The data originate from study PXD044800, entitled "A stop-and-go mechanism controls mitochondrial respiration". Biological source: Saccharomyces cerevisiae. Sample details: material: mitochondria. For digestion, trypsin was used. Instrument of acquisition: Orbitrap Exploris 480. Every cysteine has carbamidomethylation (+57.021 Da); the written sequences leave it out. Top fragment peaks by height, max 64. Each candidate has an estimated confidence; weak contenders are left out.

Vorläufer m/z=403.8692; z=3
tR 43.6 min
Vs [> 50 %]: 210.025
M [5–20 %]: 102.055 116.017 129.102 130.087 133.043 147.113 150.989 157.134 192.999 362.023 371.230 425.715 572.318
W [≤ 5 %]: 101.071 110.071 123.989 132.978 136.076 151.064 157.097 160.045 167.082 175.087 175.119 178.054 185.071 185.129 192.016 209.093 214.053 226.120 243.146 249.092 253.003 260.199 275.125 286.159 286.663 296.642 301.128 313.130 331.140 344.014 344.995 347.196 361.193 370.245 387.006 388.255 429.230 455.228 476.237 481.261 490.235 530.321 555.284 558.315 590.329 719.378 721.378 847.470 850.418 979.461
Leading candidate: TM(+15.99)NKEW(+15.99)QLK
Certainty: about even
Could also be: none close
Neutral mass: 1208.586 Da
Assignments:
* 147.11 = y1
* 260.20 = y2
* 388.26 = y3
* 590.33 = y4
* 719.38 = y5
* 847.47 = y6
* 481.26 = y7++
* 249.09 = b2
* 129.10 = y1-H2O
* 130.09 = y1-NH3
* 370.25 = y3-H2O
* 371.23 = y3-NH3
* 572.32 = y4-H2O
* 101.07 = immonium Q
* 102.06 = immonium E